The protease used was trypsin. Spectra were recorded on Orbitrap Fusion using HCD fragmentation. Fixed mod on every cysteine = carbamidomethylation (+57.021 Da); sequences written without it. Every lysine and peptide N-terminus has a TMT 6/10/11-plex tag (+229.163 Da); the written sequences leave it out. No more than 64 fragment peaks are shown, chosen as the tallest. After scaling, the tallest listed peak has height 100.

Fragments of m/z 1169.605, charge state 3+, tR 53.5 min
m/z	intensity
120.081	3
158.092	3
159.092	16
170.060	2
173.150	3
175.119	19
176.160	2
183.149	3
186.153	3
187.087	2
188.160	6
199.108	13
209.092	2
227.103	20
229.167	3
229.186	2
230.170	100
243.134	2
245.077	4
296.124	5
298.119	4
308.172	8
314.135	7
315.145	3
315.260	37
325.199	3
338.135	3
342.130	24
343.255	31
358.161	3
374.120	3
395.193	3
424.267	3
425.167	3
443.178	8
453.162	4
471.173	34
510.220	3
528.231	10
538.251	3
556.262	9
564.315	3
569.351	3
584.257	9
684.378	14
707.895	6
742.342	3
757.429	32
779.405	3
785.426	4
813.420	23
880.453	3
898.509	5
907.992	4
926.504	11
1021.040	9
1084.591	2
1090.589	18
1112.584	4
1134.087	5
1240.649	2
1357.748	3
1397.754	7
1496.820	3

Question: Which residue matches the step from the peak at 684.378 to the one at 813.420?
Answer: For a gap of 129.042, the match is glutamate (E), with residue mass 129.043.

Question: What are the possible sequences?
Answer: IPEDEIWQPEPESVDVPARPITNTFLER
Probability: 99%
Other contenders: none

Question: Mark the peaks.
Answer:
| m/z | ion |
|---|---|
| 120.081 | immonium F |
| 158.092 | y1-NH3 |
| 159.092 | immonium W |
| 175.119 | y1 |
| 199.108 | internal PE-CO |
| 209.092 | internal PE-H2O |
| 227.103 | internal PE |
| 230.170 | tag ion |
| 243.134 | internal EI |
| 245.077 | internal ED |
| 296.124 | internal PES-H2O |
| 314.135 | internal PES |
| 315.145 | internal WQ |
| 315.260 | a1 |
| 325.199 | internal PAR |
| 342.130 | internal PED |
| 343.255 | b1 |
| 358.161 | internal DEI |
| 374.120 | internal EDE |
| 424.267 | internal VPAR |
| 443.178 | internal EPES |
| 471.173 | internal PEDE |
| 528.231 | internal PESVD |
| 564.315 | y4 |
| 569.351 | b3 |
| 584.257 | internal PEDEI |
| 684.378 | b4 |
| 707.895 | y12(2+) |
| 757.429 | y13(2+) |
| 779.405 | y6 |
| 785.426 | a5 |
| 813.420 | b5 |
| 880.453 | y7 |
| 898.509 | a6 |
| 907.992 | y16(2+) |
| 926.504 | b6 |
| 1021.040 | y18(2+) |
| 1084.591 | a7 |
| 1090.589 | y9 |
| 1112.584 | b7 |
| 1134.087 | y20(2+) |
| 1240.649 | b8 |
| 1397.754 | y12-NH3 |
| 1496.820 | y13-NH3 |

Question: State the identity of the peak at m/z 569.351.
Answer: The signal at m/z 569.351 is annotated b3: the first 3 residues (IPE), charge 1+.

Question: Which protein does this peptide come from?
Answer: Amine oxidase [flavin-containing] B (Maob, P19643), residues 457 to 484.

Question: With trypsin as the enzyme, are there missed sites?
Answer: It has none.